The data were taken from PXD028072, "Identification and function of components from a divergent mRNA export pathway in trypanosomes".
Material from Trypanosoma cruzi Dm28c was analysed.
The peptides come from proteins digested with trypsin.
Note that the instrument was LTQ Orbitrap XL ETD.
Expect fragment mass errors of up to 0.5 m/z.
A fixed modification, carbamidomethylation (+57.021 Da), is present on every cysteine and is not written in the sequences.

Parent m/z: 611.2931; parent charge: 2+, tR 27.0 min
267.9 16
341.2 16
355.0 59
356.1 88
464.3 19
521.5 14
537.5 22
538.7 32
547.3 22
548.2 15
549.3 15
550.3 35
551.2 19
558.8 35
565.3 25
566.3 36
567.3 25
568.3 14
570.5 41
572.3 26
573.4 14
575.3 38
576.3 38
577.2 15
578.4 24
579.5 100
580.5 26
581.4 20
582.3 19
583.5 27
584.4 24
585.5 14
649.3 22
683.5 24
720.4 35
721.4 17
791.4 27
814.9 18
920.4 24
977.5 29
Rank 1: M(+15.99)PGEAAVTSAGSK, probable
Molecular formula: C49H84N14O20S
Calculated mass: 1220.5707 Da
Mass error: +0.8 ppm
Explained intensity: 17%
Cleavages seen: 6 of 12
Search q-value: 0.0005
Species: Trypanosoma cruzi
Observed mass: 1220.572 Da
Order taken from the database: M1-P2, T8-K13
Fragment assignments:
720.4 y8
550.3 y6
977.5 y11
791.4 y9
920.4 y10
649.3 y7
721.4 y8 13C